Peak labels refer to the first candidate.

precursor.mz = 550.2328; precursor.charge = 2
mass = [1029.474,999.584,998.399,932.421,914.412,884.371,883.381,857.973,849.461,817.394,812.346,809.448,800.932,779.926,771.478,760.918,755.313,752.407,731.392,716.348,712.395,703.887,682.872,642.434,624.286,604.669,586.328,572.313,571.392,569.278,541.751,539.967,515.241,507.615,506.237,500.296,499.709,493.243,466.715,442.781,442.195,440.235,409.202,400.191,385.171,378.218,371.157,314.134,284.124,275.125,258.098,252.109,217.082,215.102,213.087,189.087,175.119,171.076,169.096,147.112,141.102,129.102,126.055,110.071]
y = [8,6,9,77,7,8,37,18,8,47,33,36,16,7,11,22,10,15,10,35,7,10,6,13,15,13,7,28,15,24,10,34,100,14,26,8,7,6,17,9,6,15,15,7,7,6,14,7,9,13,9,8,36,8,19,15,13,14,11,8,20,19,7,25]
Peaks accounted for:
129.10,y1-H2O
147.11,y1
189.09,a2
217.08,b2
378.22,y3
442.20,y8^2+
493.24,y4
499.71,y9^2+
624.29,y5
812.35,y7
883.38,y8
998.40,y9
Putative IDs: {"TDAGMMDCKK": 0.99}
Chemical formula: C42H74N12O16S3
Calculated mass: 1098.4508 Da
Explained intensity: 18%
Backbone bonds with an ion: 7 of 9
Species: Akkermansia muciniphila
Precursor neutral mass: 1098.451 Da
Likely co-fragmented peptide: APDTFEQHR (2+, m/z 550.76): b2 169.10, y1 175.12, b3 284.12, b4 385.17, y3 440.24, y4 569.28, y5 716.35, y6 817.39, y7 932.42, y8 1029.47

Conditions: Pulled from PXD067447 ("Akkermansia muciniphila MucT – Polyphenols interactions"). The sample derives from Akkermansia muciniphila ATCC BAA-835. The sample: strain: MucT (ATCC BAA-835); material: cells; medium: basal medium; treatment: vehicle control; time: 21 h. Cleaved with trypsin. MS/MS on Orbitrap Exploris 480, fragmentation by HCD.